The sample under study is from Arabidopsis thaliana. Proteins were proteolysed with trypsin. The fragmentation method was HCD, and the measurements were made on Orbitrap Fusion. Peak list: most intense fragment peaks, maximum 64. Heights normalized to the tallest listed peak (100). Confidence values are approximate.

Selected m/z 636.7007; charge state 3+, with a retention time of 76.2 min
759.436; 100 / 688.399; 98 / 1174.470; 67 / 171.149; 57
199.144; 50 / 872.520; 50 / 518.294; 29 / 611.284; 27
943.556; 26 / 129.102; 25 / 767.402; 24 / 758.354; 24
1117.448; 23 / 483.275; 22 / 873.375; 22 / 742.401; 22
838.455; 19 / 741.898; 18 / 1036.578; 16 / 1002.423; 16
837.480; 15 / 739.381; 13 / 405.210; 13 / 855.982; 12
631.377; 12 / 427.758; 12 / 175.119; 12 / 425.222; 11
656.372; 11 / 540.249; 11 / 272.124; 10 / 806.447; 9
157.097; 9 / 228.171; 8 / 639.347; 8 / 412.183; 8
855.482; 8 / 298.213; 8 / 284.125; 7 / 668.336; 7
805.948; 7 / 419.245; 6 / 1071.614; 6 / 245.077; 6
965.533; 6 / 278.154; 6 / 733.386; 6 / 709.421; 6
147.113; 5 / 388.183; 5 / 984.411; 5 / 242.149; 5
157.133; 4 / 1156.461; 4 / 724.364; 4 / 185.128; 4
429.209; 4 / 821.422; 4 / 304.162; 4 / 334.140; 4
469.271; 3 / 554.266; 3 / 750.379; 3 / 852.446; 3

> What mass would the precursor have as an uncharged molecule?
A neutral mass of 1907.080 Da follows from (m/z − 1.00728) × 3.

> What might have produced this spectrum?
VVVKPGEQQALAGIITER
Confidence in the match: 0.99

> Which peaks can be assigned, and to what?
internal-AL-CO 157.133; a2 171.149; y1 175.119; internal-AL 185.128; b2 199.144; internal-VK 228.171; internal-LAG 242.149; internal-PGE 284.125; b3 298.213; y2 304.162; y3-NH3 388.183; y3 405.210; internal-PGEQ 412.183; b8²⁺ 419.245; y8-H2O²⁺ 427.758; b9²⁺ 483.275; y4 518.294; y5 631.377; y6 688.399; b7 709.421; y14-NH3²⁺ 733.386; y14²⁺ 741.898; y14²⁺ isotope 742.401; y7 759.436; y15²⁺ 805.948; y15²⁺ isotope 806.447; b8 837.480; y16²⁺ 855.482; y16²⁺ isotope 855.982; y8 872.520; y9 943.556; b9 965.533; b10 1036.578; y10 1071.614

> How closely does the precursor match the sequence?
-2.0 ppm, based on a calculated m/z of 636.7019.

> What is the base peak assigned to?
m/z 759.436 represents y7, namely the last 7 residues (AGIITER), charge 1+.

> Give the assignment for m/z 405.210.
Ion y3 is the peak at m/z 405.210: the last 3 residues (TER), charge 1+.

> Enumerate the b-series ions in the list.
b2, b3, b7, b8, b9 and b10.